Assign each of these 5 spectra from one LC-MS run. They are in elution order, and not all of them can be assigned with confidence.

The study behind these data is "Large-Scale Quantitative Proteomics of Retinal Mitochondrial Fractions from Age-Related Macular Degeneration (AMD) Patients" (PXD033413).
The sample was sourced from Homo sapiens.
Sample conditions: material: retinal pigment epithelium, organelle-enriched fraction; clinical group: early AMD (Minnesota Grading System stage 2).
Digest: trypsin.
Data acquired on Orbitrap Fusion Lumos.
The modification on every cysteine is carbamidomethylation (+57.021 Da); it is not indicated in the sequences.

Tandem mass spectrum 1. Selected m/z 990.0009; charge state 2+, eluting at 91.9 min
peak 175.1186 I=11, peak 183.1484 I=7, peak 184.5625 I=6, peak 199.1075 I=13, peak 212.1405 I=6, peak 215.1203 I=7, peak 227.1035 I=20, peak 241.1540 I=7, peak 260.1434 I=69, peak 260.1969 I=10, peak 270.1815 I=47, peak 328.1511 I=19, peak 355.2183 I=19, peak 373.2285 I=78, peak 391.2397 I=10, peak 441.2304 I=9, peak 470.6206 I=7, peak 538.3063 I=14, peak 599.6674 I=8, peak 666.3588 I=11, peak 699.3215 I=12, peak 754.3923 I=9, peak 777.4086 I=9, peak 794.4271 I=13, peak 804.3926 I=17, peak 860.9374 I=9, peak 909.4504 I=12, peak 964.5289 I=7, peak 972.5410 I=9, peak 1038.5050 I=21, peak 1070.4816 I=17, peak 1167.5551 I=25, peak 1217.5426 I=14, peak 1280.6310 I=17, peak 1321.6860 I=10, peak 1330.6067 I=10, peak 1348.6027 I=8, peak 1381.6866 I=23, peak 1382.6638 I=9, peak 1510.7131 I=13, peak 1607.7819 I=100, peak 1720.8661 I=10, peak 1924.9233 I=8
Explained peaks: nothing assigned
Best match: no confident match
A peptide near this m/z would explain some peaks: MKIPETLEEDQQFMLK/2 at m/z 990.49, with b2 260.1434, y2 260.1969, b3 373.2285, y3 391.2397, y4 538.3063, y6 794.4271, y7 909.4504, y12 1510.7131

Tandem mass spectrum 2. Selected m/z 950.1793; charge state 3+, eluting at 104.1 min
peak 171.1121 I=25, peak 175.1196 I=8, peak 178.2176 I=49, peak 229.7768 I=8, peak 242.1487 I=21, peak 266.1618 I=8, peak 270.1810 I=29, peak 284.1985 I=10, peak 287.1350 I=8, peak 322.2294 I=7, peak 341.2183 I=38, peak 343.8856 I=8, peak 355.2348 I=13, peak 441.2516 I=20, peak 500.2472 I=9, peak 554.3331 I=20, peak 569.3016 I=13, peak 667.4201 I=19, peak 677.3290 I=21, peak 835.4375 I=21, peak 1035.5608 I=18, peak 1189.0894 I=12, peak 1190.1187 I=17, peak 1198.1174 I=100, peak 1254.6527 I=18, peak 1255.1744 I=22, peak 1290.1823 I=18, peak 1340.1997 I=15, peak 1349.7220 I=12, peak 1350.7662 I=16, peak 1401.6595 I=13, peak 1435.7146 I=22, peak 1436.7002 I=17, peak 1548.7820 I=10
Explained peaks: nothing assigned
Best match: unidentified

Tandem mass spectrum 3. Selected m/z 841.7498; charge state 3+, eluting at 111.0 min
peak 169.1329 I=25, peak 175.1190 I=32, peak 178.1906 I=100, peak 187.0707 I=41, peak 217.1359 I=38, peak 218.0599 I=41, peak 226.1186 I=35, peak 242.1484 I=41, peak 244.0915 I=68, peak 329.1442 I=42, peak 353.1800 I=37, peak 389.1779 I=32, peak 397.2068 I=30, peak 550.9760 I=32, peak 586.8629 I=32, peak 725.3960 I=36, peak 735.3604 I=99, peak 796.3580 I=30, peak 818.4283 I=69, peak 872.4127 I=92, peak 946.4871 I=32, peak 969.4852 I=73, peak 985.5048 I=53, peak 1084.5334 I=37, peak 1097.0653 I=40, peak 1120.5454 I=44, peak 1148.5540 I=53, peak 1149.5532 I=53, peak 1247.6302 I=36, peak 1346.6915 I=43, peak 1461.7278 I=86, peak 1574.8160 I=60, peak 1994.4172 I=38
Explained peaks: nothing assigned
Best match: no confident match

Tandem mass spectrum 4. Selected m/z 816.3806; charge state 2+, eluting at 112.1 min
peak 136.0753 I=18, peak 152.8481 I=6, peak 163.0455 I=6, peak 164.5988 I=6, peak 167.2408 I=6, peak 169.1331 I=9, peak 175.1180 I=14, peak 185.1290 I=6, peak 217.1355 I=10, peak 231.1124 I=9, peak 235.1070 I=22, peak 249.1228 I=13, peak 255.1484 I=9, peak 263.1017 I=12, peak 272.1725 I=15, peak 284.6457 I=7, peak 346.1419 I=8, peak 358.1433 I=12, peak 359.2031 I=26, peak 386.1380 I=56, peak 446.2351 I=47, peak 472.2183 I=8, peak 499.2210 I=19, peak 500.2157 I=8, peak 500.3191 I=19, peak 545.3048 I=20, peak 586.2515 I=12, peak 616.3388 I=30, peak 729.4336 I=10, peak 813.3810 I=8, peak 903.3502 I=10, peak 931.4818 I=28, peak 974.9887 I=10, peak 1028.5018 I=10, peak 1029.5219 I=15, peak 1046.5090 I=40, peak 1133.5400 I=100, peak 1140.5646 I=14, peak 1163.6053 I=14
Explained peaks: y1 175.1180, y8 1046.5090, y9 1133.5400, b2 249.1228, b4 499.2210, b5 586.2515, y8-H2O 1028.5018, b2-H2O 231.1124, imm(Y) 136.0753
Best match: TFSYSSSFQRHER
Estimated confidence: 55%

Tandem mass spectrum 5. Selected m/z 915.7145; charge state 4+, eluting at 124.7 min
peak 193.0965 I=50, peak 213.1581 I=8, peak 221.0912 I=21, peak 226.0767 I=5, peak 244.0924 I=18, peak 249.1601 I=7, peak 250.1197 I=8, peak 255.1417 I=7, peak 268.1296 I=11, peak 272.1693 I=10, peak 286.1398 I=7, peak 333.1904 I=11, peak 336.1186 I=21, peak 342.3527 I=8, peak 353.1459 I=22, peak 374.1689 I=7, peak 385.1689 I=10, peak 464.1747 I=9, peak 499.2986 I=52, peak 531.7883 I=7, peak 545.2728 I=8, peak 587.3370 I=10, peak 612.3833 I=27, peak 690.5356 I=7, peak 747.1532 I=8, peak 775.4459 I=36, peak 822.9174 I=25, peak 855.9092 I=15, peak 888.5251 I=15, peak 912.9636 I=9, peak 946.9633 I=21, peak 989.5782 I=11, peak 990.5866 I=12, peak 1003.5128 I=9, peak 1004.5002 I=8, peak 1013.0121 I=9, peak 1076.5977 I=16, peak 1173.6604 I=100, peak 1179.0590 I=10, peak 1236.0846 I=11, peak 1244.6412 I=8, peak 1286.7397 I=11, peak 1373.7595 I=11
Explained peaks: nothing assigned
Best match: unidentified